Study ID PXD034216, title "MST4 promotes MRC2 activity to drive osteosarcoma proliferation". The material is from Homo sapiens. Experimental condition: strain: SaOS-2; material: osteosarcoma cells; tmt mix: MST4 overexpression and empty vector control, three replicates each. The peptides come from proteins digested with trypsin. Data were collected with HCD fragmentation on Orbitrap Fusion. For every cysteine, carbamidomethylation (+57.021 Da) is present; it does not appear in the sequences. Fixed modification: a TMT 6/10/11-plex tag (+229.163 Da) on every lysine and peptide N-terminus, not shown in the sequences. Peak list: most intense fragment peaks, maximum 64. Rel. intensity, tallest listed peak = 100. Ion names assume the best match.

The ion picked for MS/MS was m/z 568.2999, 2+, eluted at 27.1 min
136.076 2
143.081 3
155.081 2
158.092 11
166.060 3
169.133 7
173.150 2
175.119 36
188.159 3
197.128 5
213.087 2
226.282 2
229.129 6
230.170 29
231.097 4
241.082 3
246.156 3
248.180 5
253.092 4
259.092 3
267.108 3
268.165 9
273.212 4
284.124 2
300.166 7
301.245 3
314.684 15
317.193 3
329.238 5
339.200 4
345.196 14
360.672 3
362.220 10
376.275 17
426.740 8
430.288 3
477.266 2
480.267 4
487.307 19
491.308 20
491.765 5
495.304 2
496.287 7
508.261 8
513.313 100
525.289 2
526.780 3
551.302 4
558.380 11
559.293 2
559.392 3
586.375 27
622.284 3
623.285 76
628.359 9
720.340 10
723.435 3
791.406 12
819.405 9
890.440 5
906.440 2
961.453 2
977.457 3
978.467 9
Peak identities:
mz,ion
175.119,y1
246.156,y2
317.193,y3
513.313,y5
791.406,y7
345.196,b1
508.261,b2
623.285,b3
720.340,b4
819.405,b5
890.440,b6
158.092,y1-NH3
229.129,y2-NH3
300.166,y3-NH3
496.287,y5-NH3
480.267,a2
559.293,p-H2O++
143.081,internal AA
169.133,internal PV-CO
197.128,internal PV
213.087,internal DP
268.165,internal PVA
339.200,internal PVAA
136.076,imm Y
230.170,tag ion
Possible identities:
1. DYDPVAAR: 0.99
Elemental formula: C47[13C]4H79N12[15N]O16
Calculated monoisotopic mass: 1134.5872 Da
Intensity explained: 61%
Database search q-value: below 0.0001
From protein: Microtubule-associated protein RP/EB family member 1 (MAPRE1, Q15691)
Protein positions: 123-130
Precursor neutral mass: 1134.585 Da